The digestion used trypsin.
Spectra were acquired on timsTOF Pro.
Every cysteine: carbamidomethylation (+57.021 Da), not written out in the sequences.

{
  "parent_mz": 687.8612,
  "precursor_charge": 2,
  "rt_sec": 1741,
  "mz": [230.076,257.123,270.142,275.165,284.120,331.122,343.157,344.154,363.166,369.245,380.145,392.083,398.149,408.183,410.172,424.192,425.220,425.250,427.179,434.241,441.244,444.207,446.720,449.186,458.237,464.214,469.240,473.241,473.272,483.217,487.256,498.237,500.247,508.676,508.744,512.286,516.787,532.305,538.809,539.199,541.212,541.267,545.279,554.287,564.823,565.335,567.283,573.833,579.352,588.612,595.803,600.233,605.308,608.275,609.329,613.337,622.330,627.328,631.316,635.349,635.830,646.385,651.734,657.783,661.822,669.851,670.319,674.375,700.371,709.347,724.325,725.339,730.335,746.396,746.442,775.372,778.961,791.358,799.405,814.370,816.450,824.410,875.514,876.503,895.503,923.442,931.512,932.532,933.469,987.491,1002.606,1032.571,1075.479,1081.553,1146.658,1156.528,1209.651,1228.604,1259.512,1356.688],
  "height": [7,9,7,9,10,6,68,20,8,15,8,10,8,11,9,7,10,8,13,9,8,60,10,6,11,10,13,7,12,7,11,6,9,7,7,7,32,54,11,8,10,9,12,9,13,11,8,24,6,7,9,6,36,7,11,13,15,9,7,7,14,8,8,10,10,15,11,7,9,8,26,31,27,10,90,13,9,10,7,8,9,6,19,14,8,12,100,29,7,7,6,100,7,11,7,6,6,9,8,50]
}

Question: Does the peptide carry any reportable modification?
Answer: Negative.

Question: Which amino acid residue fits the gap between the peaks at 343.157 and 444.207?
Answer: Spacing 101.050 -> threonine (T), residue mass 101.048.

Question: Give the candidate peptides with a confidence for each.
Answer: NDLTGQTLSLGGAK
How sure: confident, 99%
Close rivals: -

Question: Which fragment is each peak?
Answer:
230.076,b2
275.165,y3
343.157,b3
427.179,b4-NH3
444.207,b4
483.217,b5-H2O
516.787,y11++
532.305,y6
564.823,y12-NH3++
622.330,y13-NH3++
730.335,b7
746.442,y8
931.512,y10
1032.571,y11
1228.604,b13

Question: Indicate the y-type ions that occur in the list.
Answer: y3, y6, y8, y10 and y11.